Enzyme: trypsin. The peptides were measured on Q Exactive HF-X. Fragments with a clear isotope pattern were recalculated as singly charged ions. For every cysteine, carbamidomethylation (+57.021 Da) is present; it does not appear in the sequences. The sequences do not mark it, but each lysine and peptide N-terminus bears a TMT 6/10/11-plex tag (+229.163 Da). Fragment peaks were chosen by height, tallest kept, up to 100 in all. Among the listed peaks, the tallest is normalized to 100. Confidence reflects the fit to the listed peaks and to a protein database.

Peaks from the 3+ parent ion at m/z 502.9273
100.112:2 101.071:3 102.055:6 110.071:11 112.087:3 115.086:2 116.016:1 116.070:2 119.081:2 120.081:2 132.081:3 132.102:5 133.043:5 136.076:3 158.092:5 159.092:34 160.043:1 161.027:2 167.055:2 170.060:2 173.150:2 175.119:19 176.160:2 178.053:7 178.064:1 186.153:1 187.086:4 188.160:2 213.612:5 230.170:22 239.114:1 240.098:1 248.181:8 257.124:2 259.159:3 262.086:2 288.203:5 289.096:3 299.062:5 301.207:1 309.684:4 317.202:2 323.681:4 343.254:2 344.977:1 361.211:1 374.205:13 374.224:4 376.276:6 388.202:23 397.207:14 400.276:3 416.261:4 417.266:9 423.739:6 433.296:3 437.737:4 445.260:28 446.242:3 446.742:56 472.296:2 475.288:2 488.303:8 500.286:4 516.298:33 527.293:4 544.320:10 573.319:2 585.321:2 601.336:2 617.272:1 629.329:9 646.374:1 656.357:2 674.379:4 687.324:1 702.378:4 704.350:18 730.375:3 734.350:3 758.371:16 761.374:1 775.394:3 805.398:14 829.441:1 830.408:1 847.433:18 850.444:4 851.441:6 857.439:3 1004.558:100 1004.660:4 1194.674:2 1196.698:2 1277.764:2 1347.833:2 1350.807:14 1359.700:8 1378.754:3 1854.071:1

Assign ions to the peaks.
immonium Q at 101.071, immonium R-NH3 at 112.087, immonium C(cam) at 133.043, y1-NH3 at 158.092, immonium W at 159.092, y1 at 175.119, whole tag at 230.170, y2 at 288.203, b1 at 317.202, b2 at 374.224, y3 at 416.261, a3 at 417.266, b3 at 445.260, a4 at 488.303, b4 at 516.298, y4-NH3 at 527.293, y4 at 544.320, a5 at 674.379, y5-NH3 at 687.324, b5 at 702.378, y5 at 704.350, y6 at 805.398

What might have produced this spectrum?
SGAAWTCQQLR
Confidence: 0.99

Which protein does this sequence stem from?
Large ribosomal subunit protein uL29m (MRPL47, Q9HD33), residues 81 to 91.

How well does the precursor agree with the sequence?
Computed m/z 502.9277, giving -0.7 ppm error.